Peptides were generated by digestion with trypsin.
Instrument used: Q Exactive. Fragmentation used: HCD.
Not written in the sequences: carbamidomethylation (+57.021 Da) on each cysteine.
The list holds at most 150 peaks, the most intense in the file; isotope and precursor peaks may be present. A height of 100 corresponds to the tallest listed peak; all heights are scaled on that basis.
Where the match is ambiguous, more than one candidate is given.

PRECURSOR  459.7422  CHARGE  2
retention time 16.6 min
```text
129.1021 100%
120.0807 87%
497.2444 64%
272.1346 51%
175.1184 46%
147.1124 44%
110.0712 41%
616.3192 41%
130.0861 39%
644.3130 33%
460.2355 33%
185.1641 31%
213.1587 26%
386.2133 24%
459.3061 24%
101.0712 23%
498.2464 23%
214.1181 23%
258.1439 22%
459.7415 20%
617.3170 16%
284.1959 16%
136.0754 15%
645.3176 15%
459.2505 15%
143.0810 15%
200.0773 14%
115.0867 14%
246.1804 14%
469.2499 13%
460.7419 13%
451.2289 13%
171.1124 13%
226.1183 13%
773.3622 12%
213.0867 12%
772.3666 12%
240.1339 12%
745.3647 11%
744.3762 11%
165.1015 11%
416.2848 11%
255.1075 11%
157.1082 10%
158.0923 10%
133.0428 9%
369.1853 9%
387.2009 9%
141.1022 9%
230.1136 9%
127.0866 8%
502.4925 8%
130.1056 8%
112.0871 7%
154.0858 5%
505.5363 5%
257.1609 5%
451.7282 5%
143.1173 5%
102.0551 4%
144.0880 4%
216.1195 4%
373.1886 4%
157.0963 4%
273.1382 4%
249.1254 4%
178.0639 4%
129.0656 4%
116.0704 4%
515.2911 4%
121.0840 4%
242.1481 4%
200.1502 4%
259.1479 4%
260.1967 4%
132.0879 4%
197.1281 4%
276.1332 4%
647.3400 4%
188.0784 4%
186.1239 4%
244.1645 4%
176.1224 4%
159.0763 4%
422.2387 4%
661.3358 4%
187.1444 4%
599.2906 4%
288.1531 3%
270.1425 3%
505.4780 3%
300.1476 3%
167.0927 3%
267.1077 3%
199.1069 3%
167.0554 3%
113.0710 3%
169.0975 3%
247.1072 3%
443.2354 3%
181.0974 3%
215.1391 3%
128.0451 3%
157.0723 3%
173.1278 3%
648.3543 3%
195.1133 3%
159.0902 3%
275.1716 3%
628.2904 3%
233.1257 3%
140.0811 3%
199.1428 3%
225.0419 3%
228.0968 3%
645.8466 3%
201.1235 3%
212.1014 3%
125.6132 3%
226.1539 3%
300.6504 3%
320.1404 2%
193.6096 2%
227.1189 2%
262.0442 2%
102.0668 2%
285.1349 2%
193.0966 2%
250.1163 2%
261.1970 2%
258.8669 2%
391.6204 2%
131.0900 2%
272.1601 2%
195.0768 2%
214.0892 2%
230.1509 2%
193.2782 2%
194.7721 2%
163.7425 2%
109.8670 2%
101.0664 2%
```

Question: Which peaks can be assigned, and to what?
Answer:
101.07	immonium Q
112.09	immonium R-NH3
120.08	immonium F
121.08	immonium F iso1
129.10	y1-H2O
130.09	y1-NH3
130.11	y1-H2O iso1
131.09	y1-NH3 iso1
147.11	y1
249.13	b4++
255.11	b2-NH3
257.16	y2-H2O
258.14	y2-NH3
259.15	y2-NH3 iso1
272.13	b2
273.14	b2 iso1
275.17	y2
369.19	b3
373.19	int PQF
422.24	y3
451.23	p-NH3++
451.73	p-NH3++ iso1
459.74	p++
469.25	a4
497.24	b4
498.25	b4 iso1
616.32	a5
617.32	a5 iso1
644.31	b5
645.32	b5 iso1
647.34	y5
744.38	a6
772.37	b6

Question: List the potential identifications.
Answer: {"RDPQFQK": "90%"}

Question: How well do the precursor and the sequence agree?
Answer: Compared with the calculated m/z (459.7432), the error amounts to -2.2 ppm.